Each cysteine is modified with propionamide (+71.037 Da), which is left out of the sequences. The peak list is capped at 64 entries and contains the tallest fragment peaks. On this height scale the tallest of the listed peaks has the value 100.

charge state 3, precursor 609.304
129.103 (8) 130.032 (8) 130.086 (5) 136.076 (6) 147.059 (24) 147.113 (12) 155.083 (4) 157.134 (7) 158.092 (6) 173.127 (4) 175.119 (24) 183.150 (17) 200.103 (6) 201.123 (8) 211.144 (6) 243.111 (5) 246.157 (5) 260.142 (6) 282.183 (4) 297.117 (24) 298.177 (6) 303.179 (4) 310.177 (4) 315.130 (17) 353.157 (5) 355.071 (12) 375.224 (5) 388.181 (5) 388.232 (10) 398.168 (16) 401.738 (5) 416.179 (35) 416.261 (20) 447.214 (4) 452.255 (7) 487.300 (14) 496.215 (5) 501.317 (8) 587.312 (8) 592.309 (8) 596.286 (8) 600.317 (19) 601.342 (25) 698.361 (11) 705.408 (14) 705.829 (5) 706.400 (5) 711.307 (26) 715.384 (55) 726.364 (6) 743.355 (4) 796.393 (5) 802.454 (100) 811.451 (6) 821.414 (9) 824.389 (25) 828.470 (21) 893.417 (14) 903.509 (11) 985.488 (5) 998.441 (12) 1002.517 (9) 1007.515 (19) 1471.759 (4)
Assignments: 175.119 (y1 +R), 246.157 (y2 +A), 416.261 (y4 +GL), 487.300 (y5 +A), 601.342 (y6 +N), 715.384 (y7 +N), 828.470 (y8 +I), 1002.517 (y9 +C), 353.157 (b3 +SQH), 596.286 (b6 +SGV), 711.307 (b7 +D), 824.389 (b8 +I), 998.441 (b9 +C), 705.829 (b13++), 158.092 (y1-NH3), 698.361 (y7-NH3), 811.451 (y8-NH3), 985.488 (y9-NH3), 796.393 (a8), 243.111 (internal NAG)
Putative peptide: SQHSGVDICINNAGLAR
Est. probability: 99%
PTMs: only the fixed ones; Elemental formula: C74H124N26O26S; Monoisotopic mass: 1824.8901 Da; Explained intensity: 36%; Cleavages seen: 11 of 16; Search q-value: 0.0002; Protein: Dehydrogenase/reductase SDR family member 11 (DHRS11, Q3ZBV9); Protein's organism: Bos taurus; Observed mass: 1824.890 Da; Order not shown by the fragments: S1-H3, S4-V6, G14-L15

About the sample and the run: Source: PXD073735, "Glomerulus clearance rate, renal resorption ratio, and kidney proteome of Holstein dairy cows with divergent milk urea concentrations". Organism of origin: Bos taurus. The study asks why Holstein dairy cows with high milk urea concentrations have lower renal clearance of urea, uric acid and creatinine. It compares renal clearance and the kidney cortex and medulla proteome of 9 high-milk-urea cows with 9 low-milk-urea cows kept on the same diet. Digestion enzyme: trypsin. Measured on Q Exactive HF.